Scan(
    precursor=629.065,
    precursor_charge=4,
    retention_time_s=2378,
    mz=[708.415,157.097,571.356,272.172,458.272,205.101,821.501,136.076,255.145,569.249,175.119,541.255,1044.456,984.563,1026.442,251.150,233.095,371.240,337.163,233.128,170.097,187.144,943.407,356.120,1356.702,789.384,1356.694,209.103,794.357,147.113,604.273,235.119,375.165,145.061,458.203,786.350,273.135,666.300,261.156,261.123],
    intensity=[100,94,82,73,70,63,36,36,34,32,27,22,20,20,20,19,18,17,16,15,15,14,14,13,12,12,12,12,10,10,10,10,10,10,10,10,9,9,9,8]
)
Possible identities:
1. TMQAHPYNTLGGSGNYLHLSVPR (99%)
Mods: none
Monoisotopic mass: 2512.2281 Da
Matched intensity: 78%
Bonds covered: 14 of 22
Organism: Equus caballus
Fragment assignments: [(136.076, "immonium Y"), (145.061, "GS internal"), (175.119, "y1+"), (205.101, "a2+"), (209.103, "AH internal"), (233.095, "b2+"), (233.128, "PY-CO internal"), (235.119, "HP internal"), (251.150, "LH internal"), (255.145, "y2-NH3+"), (261.123, "PY internal"), (272.172, "y2+"), (337.163, "QAH internal"), (371.240, "y3+"), (375.165, "PYN internal"), (458.272, "y4+"), (541.255, "a5+"), (569.249, "b5+"), (571.356, "y5+"), (666.300, "b6+"), (708.415, "y6+"), (821.501, "y7+"), (943.407, "b8+"), (984.563, "y8+"), (1026.442, "b9-H2O+"), (1044.456, "b9+"), (1356.702, "y13+")]

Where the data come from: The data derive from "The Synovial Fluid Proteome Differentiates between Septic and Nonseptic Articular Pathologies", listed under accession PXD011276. The origin of the sample is Equus caballus. Conditions of this sample: material: synovial fluid; health: osteochondrosis; extract: ProteoMiner low-abundance protein enrichment, on-bead tryptic digest. The protease here was trypsin. MS/MS acquired on Q Exactive.